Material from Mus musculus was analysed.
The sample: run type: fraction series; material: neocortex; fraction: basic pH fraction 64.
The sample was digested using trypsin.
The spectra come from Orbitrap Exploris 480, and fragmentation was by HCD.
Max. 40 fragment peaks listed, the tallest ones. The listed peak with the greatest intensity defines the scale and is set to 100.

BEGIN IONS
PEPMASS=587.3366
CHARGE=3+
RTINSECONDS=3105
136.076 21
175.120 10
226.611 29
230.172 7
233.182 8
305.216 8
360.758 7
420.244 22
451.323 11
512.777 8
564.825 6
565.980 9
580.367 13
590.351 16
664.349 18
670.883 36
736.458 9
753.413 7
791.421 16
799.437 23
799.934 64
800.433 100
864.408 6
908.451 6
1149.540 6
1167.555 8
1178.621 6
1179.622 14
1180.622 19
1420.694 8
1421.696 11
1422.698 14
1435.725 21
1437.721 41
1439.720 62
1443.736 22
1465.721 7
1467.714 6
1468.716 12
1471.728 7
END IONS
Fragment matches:
- 451.323: y1
- 580.367: y2
- 736.458: y4
- 670.883: y9 2+
- 420.244: b1
- 590.351: b3
- 753.413: b4
- 512.777: b6 2+
- 136.076: Y immonium
- 305.216: whole tag
Top candidate: [+304.2071]-DLGYRDGVEK[+304.2071]
P(correct): 0.99
Other contenders: -
Formula: C65[13C]14H128N16[15N]4O24; Calculated monoisotopic mass: 1758.9761 Da; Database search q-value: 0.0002; Protein: Brain-enriched guanylate kinase-associated protein (Begain, Q68EF6); Observed mass: 1758.988 Da